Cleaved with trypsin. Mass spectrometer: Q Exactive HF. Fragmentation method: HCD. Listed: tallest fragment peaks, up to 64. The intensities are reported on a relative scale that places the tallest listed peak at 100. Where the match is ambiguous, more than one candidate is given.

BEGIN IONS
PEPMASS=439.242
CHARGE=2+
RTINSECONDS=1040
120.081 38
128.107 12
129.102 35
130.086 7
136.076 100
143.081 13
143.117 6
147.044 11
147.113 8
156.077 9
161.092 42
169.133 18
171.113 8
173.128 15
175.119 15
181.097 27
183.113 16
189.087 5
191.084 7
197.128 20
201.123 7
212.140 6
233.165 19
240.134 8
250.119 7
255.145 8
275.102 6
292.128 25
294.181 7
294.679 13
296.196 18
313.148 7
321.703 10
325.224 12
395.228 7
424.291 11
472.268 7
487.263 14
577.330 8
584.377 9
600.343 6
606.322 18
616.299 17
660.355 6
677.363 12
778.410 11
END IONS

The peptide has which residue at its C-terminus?
K = lysine.

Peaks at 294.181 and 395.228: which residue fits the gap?
Gap: 101.047 | Match: threonine (T) | Residue mass: 101.048

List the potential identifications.
VTAPNTFK
Probability: 99%
Close rivals: none

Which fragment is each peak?
147.113 = y1+, 294.181 = y2+, 395.228 = y3+, 606.322 = y5+, 677.363 = y6+, 778.410 = y7+, 201.123 = b2+, 129.102 = y1-H2O+, 130.086 = y1-NH3+, 183.113 = b2-H2O+, 173.128 = a2+, 313.148 = internal PNT, 120.081 = immonium F

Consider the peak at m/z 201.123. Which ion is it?
mz=201.123; ion=b2+; description=the first 2 residues (VT), charge 1+

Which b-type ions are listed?
b2.

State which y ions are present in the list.
y1, y2, y3, y5, y6 and y7.

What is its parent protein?
Ras-related protein Rab-7a (Rab7a, P51150), residues 90 to 97.